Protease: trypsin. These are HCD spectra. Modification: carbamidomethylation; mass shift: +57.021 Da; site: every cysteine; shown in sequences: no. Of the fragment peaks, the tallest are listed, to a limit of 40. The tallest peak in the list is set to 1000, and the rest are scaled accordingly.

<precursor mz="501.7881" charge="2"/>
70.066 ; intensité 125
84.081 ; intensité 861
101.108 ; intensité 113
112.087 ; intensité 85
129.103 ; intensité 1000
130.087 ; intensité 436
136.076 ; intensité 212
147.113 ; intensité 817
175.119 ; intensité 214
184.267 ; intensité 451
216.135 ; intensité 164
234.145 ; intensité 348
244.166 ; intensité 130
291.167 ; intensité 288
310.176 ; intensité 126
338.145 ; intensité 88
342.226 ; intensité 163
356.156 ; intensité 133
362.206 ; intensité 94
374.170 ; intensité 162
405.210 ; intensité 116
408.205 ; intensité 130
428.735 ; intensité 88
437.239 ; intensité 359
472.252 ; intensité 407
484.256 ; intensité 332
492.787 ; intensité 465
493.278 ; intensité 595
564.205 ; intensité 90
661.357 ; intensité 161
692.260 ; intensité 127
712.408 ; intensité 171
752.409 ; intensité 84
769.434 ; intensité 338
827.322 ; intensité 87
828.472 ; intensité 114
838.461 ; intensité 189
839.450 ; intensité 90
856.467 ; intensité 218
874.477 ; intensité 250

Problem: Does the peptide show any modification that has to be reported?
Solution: None to report.

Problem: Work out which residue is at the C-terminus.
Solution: Lysine, K.

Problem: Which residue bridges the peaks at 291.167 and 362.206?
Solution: Observed difference: 71.039. Matching residue: alanine (A). Residue mass: 71.037.

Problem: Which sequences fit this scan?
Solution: {"KGRPTTAGSK": 0.99}

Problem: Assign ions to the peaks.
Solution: 70.066 is imm P | 84.081 is imm K-NH3 | 101.108 is a1 | 112.087 is imm R-NH3 | 129.103 is y1-H2O | 130.087 is y1-NH3 | 147.113 is y1 | 216.135 is y2-H2O | 234.145 is y2 | 291.167 is y3 | 342.226 is b3 | 362.206 is y4 | 428.735 is b9++ | 492.787 is precursor-H2O++ | 493.278 is precursor-NH3++ | 661.357 is y7 | 712.408 is b7 | 752.409 is b8-NH3 | 769.434 is b8 | 828.472 is a9 | 838.461 is b9-H2O | 856.467 is b9 | 874.477 is y9